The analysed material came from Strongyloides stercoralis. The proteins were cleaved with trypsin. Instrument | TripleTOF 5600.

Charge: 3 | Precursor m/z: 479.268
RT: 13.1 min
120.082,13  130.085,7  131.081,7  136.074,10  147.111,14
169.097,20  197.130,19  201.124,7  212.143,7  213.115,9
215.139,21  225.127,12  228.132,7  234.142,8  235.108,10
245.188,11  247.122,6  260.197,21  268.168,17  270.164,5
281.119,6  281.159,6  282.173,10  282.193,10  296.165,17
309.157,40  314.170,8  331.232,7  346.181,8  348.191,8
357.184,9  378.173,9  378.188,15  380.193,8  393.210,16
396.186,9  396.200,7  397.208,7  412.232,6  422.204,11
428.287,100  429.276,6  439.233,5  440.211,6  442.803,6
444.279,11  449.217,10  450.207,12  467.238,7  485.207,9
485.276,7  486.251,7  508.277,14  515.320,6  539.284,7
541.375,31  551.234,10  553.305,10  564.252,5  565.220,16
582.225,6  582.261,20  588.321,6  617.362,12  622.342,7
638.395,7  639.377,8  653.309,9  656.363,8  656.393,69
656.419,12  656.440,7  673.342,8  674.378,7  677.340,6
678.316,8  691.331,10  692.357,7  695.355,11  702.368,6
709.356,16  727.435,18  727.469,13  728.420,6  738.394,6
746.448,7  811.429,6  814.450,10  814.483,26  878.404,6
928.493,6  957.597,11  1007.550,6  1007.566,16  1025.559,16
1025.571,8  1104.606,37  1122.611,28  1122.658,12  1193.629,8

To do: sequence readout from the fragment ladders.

With m/z 479.268 and charge 3+, the precursor has a neutral mass of 1434.782 Da.

y series, C-terminal residue first, counted from water plus a proton (19.018):
y1 147.111: +128.093 = K
y2 260.197: +113.086 = L/I
y3 331.232: +71.035 = A
y4 428.287: +97.055 = P
y5 541.375: +113.088 = L/I
y6 656.393: +115.018 = D
y7 727.435: +71.042 = A
y8 814.483: +87.048 = S
y10 1025.559: +211.076 = perhaps N + P (order unknown)
y11 1122.611: +97.052 = P
y12 1193.629: +71.018 = A
From the final y ion to the whole peptide (MH+): 242.16 = a stretch of undetermined residues

From the N-terminus, the b series, with one proton (1.007) as its origin:
b 314.170: +313.163 = a stretch of undetermined residues
b 508.277: +194.107 = tentatively P + P
b 709.356: +201.079 = perhaps N + S (order unknown)

From b 508.277, y 1025.559 and the neutral mass: 97.04 = P
From b 508.277, y 814.483 and the neutral mass: 114.04 = N

Putting the steps together: [242.16]APPNSADLPALK. This is not a full sequence. Any L could be I.

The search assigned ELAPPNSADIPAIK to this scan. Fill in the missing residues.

- EL: calculated 242.127, observed 242.16
The peptide's calculated mass is 1434.772 Da.

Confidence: high, 99%
Peak identities: y1-NH3+ (130.09), y1+ (147.11), AP internal (169.10), a2+ (215.14), b2-H2O+ (225.13), y2+ (260.20), b3-H2O+ (296.17), PPN internal (309.16), b3+ (314.17), y3+ (331.23), APPN internal (380.19), b4-H2O+ (393.21), PPNS internal (396.19), ADIP internal (397.21), y4+ (428.29), b5+ (508.28), y5+ (541.38), y11-NH3++ (553.31), y12-H2O++ (588.32), y6-H2O+ (638.40), y6-NH3+ (639.38), y6+ (656.39), b7-H2O+ (691.33), b7+ (709.36), y7+ (727.44), y8+ (814.48), b9-NH3+ (878.40), y9+ (928.49), y10-H2O+ (1007.55), y10+ (1025.56), y11-H2O+ (1104.61), y11+ (1122.61), y12+ (1193.63)